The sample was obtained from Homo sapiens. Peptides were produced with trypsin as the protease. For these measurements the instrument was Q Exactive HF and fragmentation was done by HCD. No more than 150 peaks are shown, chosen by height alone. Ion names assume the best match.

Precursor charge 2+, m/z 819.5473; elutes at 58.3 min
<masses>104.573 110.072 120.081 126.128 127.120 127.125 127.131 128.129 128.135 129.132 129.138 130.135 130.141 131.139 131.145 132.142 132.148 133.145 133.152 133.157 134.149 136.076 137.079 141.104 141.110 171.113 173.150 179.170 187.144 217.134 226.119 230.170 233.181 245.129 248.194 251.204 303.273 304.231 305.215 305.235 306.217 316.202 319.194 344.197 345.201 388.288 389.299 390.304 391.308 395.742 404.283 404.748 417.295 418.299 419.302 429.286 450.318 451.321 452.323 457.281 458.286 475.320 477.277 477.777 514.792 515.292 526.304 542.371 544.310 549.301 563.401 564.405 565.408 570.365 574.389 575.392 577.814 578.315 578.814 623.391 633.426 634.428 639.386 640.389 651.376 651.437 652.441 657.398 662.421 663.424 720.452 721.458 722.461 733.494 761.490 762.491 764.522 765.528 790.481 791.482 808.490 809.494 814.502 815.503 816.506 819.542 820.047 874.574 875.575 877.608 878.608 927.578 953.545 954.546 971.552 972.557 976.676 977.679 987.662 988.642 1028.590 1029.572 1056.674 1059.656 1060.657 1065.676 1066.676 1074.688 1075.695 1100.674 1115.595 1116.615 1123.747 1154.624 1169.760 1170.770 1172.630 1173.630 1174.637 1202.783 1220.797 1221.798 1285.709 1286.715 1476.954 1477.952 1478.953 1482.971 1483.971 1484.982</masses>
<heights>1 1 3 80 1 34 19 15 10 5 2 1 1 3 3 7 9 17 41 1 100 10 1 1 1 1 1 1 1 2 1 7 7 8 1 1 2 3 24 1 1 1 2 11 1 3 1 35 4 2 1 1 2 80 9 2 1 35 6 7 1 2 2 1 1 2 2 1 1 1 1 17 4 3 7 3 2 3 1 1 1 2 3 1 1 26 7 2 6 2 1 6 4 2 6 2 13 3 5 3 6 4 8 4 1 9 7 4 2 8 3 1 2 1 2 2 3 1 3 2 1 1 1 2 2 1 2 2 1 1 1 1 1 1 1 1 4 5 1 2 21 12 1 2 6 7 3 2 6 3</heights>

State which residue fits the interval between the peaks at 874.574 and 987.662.
Peak-to-peak difference 113.088; matches leucine or isoleucine (L/I), residue mass 113.084.

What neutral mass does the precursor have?
That works out to 1637.080 Da: (m/z − 1.00728) × 2.

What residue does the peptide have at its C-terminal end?
K, that is, lysine.

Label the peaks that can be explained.
451.32 = y1 +K(tmtpro), 564.41 = y2 +L, 651.44 = y3 +S, 764.52 = y4 +L, 877.61 = y5 +I, 976.68 = y6 +V, 1123.75 = y7 +F, 1220.80 = y8 +P, 418.30 = b1 +(tmtpro)-I, 662.42 = b3 +PF, 761.49 = b4 +V, 874.57 = b5 +I, 987.66 = b6 +L, 1074.69 = b7 +S, 633.43 = y3-18, 1202.78 = y8-18, 1056.67 = b7-18, 1169.76 = b8-18, 390.30 = a1, 634.43 = a3, 733.49 = a4, 819.54 = parent^2, 217.13 = PF-28 internal, 245.13 = PF internal, 344.20 = PFV internal, 457.28 = PFVI internal, 570.37 = PFVIL internal, 657.40 = PFVILS internal, 120.08 = F immonium, 305.22 = intact tag, 126.13 = reporter, 127.12 = reporter, 127.13 = reporter, 127.13 = reporter, 128.13 = reporter, 128.14 = reporter, 129.13 = reporter, 129.14 = reporter, 130.14 = reporter, 130.14 = reporter, 131.14 = reporter, 131.15 = reporter, 132.14 = reporter, 132.15 = reporter, 133.15 = reporter, 133.15 = reporter, 133.16 = reporter, 134.15 = reporter, 306.22 = intact tag isotope, 345.20 = PFV internal isotope, 391.31 = a1 isotope, 419.30 = b1 isotope, 452.32 = y1 isotope, 458.29 = PFVI internal isotope, 565.41 = y2 isotope, 652.44 = y3 isotope, 663.42 = b3 isotope, 762.49 = b4 isotope, 765.53 = y4 isotope, 820.05 = parent^2 isotope, 875.58 = b5 isotope, 878.61 = y5 isotope, 977.68 = y6 isotope, 1075.70 = b7 isotope, 1170.77 = b8-18 isotope, 1221.80 = y8 isotope

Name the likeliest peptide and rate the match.
(tmtpro)-IPFVILSLK(tmtpro)
Posterior probability: 99%